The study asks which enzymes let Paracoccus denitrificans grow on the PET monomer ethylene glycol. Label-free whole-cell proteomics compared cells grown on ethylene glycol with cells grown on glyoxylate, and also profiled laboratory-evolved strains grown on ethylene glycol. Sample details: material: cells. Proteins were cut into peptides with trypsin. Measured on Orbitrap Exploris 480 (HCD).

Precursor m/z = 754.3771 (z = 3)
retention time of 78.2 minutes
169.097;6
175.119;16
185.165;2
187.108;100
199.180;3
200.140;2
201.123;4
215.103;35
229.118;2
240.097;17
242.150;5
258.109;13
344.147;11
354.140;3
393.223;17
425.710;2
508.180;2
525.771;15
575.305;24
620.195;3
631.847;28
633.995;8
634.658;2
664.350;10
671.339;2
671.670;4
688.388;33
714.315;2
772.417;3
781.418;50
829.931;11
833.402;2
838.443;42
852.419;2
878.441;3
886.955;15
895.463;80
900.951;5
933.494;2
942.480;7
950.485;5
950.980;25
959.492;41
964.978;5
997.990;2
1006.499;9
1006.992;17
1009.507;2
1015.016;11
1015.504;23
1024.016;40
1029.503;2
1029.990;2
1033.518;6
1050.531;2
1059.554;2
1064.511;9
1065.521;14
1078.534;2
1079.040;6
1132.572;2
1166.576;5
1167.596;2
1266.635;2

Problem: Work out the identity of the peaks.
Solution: 175.12: y(1) +R, 393.22: y(3) +AF, 664.35: y(5) +RD, 425.71: y(7)++ +AD, 1050.53: y(9) +SL, 525.77: y(9)++, 575.31: y(10)++ +V, 631.85: y(11)++ +I, 688.39: y(12)++ +L, 781.42: y(14)++ +GE, 838.44: y(15)++ +N, 895.46: y(16)++ +N, 959.49: y(17)++ +Q, 1024.02: y(18)++ +E, 215.10: b(2) +DV, 344.15: b(3) +E, 1033.52: y(9)-NH3, 1132.57: y(10)-NH3, 772.42: y(14)-H2O++, 829.93: y(15)-NH3++, 886.96: y(16)-NH3++, 950.49: y(17)-H2O++, 950.98: y(17)-NH3++, 1015.02: y(18)-H2O++, 1015.50: y(18)-NH3++, 187.11: a(2), 201.12: internal SL, 229.12: internal VE, 240.10: internal EQ-H2O, 258.11: internal EQ

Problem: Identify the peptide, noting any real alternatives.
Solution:
1. DVEQNNGELIVSLADRDAFR	very high

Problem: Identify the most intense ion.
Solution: m/z 187.108 is labelled a(2), which refers to the first 2 residues (DV), charge 1+, minus CO.